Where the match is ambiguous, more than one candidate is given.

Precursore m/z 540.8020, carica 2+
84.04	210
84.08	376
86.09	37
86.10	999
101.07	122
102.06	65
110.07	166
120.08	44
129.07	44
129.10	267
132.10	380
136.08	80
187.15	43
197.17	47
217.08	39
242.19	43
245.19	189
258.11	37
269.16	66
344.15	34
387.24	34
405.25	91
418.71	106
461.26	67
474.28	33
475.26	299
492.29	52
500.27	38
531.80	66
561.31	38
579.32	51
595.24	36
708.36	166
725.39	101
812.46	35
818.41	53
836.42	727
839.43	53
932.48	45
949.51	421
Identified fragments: imm. L/I at 86.10 | b7 at 836.42 | b8 at 949.51 | y1 at 132.10 | imm. K-NH3 at 84.08 | b8++ at 475.26 | imm. E-H2O at 84.04 | y2 at 245.19 | b6 at 708.36 | imm. Q at 101.07 | b7++ at 418.71 | b3 at 405.25 | imm. Y at 136.08 | precursor-H2O++ at 531.80 | imm. E at 102.06 | b7-H2O at 818.41 | y7 at 839.43 | b4 at 492.29 | b5 at 579.32 | b8-NH3 at 932.48 | b2 at 242.19 | internal SE at 217.08 | b5-H2O at 561.31 | internal EQ at 258.11 | b3-H2O at 387.24 | b4-H2O at 474.28
Hits:
1) KLYSSEQLL - secure
PTMs: none
Theoretical neutral mass: 1079.5863 Da
Precursor mass error: +2.9 ppm
Share of listed intensity explained: 82%
Bond coverage: 7 of 8
Organism: Homo sapiens
Residues the ladder does not order: K1-L2

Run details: Origin (species): Homo sapiens. Recorded for this sample: run type: fraction series; strain: SK-N-MC expressing HLA-A*02:01; material: cells; health: Ewing sarcoma; treatment: interferon gamma; dose: 100 IU/mL; time: 24 h; extract: HLA class I peptides (bb7.2 immunoprecipitation); fraction: 10. No protease was used to prepare these peptides. How were the spectra acquired? On Orbitrap Fusion, using HCD.